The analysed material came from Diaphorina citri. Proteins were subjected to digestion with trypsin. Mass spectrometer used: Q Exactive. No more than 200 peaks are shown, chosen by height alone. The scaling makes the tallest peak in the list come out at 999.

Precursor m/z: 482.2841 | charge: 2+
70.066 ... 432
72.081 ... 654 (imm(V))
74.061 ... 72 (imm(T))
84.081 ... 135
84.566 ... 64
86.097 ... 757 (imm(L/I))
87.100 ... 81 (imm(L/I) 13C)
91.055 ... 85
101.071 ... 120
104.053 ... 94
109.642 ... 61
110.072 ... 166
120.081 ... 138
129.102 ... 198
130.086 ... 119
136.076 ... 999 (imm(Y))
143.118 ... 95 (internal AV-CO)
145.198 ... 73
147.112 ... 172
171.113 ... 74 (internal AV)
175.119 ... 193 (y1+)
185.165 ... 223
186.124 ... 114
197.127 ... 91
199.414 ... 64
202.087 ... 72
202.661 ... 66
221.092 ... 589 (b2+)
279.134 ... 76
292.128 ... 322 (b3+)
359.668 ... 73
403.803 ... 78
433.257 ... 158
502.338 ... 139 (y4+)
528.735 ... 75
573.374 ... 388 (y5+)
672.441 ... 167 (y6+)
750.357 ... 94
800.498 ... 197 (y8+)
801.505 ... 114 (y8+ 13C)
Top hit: YGAVATLIR (99%)
Modified residues: none
Elemental formula: C44H74N12O12
Precursor mass error: -1.3 ppm
Backbone bonds with an ion: 6 of 8
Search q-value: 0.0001
Species: Diaphorina citri
Observed mass: 962.554 Da
Residues the ladder does not order: T6-I8